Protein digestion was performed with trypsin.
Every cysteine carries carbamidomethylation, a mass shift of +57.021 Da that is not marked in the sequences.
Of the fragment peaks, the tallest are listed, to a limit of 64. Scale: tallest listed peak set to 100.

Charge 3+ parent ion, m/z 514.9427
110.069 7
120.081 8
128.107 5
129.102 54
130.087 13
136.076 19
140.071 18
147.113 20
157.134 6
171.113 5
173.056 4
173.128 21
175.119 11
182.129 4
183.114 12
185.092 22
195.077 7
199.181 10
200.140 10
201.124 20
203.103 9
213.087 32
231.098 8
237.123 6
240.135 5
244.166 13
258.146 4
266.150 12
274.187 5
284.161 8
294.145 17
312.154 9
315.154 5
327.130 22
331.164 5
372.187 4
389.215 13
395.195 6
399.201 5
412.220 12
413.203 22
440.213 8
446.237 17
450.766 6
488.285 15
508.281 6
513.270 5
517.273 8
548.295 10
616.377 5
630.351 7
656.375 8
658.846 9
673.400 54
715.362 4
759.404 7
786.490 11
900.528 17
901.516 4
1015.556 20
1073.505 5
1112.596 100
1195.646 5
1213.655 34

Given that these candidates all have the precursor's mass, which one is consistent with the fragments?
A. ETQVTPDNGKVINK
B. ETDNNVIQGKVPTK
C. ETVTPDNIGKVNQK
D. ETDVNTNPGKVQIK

Best fit: C
Matched b and y ions: 2 for A, 2 for B, 12 for C and 3 for D.

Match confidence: 0.99
Assignments: y1-H2O at 129.102; y6 at 673.400; y11 at 1213.655; b2-H2O at 213.087; b4-H2O at 413.203; internal PDN at 327.130; internal TV-CO at 173.128; internal TV at 201.124; y1 at 147.113; y9 at 1015.556; y8 at 900.528; y4 at 488.285; y3 at 389.215; y1-NH3 at 130.087; internal TV-H2O at 183.114; y7 at 786.490; y10-NH3^2+ at 548.295; b3-H2O at 312.154; a2 at 203.103; y6-NH3 at 656.375; internal PDNI at 440.213; b2 at 231.098; y9^2+ at 508.281; y8^2+ at 450.766; y11-H2O at 1195.646; internal IG at 171.113; y5 at 616.377; y2-NH3 at 258.146; y3-NH3 at 372.187